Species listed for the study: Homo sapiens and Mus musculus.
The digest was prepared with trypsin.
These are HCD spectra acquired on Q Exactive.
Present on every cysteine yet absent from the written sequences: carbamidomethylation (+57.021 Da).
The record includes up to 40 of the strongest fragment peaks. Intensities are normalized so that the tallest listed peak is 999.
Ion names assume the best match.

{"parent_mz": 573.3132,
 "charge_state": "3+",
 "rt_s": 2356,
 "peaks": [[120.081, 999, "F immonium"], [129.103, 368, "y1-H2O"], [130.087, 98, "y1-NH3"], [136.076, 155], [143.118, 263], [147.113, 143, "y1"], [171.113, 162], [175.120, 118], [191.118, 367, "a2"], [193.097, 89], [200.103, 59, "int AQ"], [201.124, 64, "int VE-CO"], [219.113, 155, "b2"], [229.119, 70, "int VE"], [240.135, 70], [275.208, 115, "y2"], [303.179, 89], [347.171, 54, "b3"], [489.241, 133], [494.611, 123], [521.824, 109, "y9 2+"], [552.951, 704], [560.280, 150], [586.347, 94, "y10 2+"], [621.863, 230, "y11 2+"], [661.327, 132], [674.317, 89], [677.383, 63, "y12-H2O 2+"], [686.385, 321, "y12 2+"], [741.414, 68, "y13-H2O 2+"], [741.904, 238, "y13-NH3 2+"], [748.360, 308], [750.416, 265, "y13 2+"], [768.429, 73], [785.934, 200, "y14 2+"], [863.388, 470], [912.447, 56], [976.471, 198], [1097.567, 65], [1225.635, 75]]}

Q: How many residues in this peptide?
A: 15 residues.

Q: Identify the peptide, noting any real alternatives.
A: FAQEAEAARVELQKK (firm)

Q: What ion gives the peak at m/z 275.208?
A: m/z 275.208, ion y2, the last 2 residues (KK), charge 1+.